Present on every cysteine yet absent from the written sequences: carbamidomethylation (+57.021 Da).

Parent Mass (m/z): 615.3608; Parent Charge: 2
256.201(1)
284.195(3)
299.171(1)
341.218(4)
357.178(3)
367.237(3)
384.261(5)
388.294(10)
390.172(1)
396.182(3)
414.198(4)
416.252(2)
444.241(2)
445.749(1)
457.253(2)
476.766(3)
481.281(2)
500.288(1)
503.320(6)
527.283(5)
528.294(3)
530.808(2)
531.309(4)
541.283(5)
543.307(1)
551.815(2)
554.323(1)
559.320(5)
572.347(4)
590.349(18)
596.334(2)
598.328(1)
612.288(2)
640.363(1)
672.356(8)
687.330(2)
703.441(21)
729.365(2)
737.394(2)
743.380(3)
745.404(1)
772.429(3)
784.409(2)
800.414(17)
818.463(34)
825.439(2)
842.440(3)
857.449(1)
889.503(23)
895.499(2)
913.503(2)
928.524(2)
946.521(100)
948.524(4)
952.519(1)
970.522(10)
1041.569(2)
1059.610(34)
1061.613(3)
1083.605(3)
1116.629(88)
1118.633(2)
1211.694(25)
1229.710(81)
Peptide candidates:
- IGLGADLSDKIK [0.99]
PTMs: none; Calculated mass: 1228.7027 Da; Precursor error: +3.5 ppm; Bond coverage: 11 of 11; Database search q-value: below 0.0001; Source protein: SusC/RagA family protein (BKM63_13130, A0A1J7CP80); Position in protein: 336-347; Organism: Flavobacterium johnsoniae; Observed mass: 1228.707 Da; Order not fixed by the main ion series: none
Identified fragments: 388.294: y3 | 503.320: y4 | 590.349: y5 | 703.441: y6 | 818.463: y7 | 889.503: y8 | 946.521: y9 | 1059.610: y10 | 1116.629: y11 | 284.195: b3 | 341.218: b4 | 527.283: b6 | 640.363: b7 | 842.440: b9 | 970.522: b10 | 1083.605: b11 | 572.347: y5-H2O | 928.524: y9-H2O | 952.519: b10-H2O | 476.766: b10-H2O++ | 256.201: a3 | 1229.710: p | 299.171: int. GLGA | 357.178: int. LGAD

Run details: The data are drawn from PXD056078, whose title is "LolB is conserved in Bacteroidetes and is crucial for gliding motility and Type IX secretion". The sample originates from Flavobacterium johnsoniae. Membranes pelleted by ultracentrifugation, inner membrane solubilized with N-lauroylsarcosine; FASP trypsin digestion; nanoElute2 60 min gradient, C18 25 cm column; timsTOF Pro PASEF; PEAKS label-free quantification. The proteins had been digested by trypsin. Spectra were acquired on timsTOF Pro.